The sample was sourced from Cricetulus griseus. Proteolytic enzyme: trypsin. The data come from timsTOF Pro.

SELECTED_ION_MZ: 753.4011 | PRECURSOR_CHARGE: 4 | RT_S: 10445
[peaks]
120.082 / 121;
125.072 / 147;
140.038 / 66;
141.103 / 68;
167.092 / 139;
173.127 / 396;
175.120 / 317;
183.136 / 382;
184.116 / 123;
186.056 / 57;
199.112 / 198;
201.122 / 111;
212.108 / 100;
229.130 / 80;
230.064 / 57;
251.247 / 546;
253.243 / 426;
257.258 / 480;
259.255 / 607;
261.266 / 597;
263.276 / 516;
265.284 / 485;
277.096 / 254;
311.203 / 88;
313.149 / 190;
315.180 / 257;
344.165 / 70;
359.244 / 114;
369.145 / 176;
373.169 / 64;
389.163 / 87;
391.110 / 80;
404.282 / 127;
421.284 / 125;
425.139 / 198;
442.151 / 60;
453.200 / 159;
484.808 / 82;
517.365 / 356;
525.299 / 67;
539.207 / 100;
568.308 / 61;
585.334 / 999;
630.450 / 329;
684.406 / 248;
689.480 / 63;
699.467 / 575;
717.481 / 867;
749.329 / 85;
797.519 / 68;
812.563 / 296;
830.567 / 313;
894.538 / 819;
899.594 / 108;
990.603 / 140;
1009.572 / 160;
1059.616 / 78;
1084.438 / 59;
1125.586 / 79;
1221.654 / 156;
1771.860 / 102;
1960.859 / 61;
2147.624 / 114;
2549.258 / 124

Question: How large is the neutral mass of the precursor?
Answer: Using (m/z − 1.00728) × 4, the mass is 3009.575 Da.

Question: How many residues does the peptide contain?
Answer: Residues: 24.

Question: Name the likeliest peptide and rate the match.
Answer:
1. (+304.21)-VLLSIC(+57.02)SLLC(+57.02)DPNPDDPLVPEIAR (99%)

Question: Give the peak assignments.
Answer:
173.127  int. LS-CO
175.120  y1
201.122  int. LS
229.130  y2-NH3
359.244  y3
404.282  b1
517.365  b2
539.207  int. PNPDD
568.308  y5-NH3
585.334  y5
630.450  b3
684.406  y6
699.467  b4-H2O
717.481  b4
812.563  b5-H2O
830.567  b5
894.538  y8
990.603  b6
1009.572  y9
1059.616  b7-H2O
1221.654  y11